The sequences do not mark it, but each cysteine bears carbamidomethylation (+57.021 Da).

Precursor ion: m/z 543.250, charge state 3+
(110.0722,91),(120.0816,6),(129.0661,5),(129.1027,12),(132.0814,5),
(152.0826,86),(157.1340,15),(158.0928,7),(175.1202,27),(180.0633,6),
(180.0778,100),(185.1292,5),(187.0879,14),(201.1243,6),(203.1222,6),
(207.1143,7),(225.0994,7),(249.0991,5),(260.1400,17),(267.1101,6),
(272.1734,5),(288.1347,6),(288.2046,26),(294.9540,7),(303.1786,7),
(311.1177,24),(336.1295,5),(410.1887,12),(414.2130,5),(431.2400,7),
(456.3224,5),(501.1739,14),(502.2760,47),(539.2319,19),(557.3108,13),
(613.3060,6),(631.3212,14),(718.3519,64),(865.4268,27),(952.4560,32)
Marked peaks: [(175.1202, "y_1 +R"), (303.1786, "y_3 +GA"), (431.2400, "y_4 +Q"), (502.2760, "y_5 +A"), (631.3212, "y_6 +E"), (718.3519, "y_7 +S"), (865.4268, "y_8 +F"), (952.4560, "y_9 +S"), (180.0778, "b_1 +(ac)-H"), (311.1177, "b_2 +M"), (410.1887, "b_3 +V"), (539.2319, "b_4 +E"), (158.0928, "y_1-NH3"), (414.2130, "y_4-NH3"), (613.3060, "y_6-H2O"), (152.0826, "a_1"), (129.0661, "int(GA)"), (225.0994, "int(HS)"), (249.0991, "int(EH-H2O)"), (267.1101, "int(EH)"), (110.0722, "imm. H"), (120.0816, "imm. F")]
Possible sequences:
1. (ac)-HMVEHSFSEAQGAR, probability 99%
Mods: acetylation on the N-terminus; Formula: C68H102N22O23S; Matched intensity: 78%; Bonds covered: 12 of 13; Protein match: Matrilin-4 (MATN4, O95460); Location: 471-484; Precursor neutral mass: 1626.728 Da; Order taken from the database: G12-A13

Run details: The sample is from Homo sapiens. Enzyme used for proteolysis: trypsin. Dissociation method: HCD.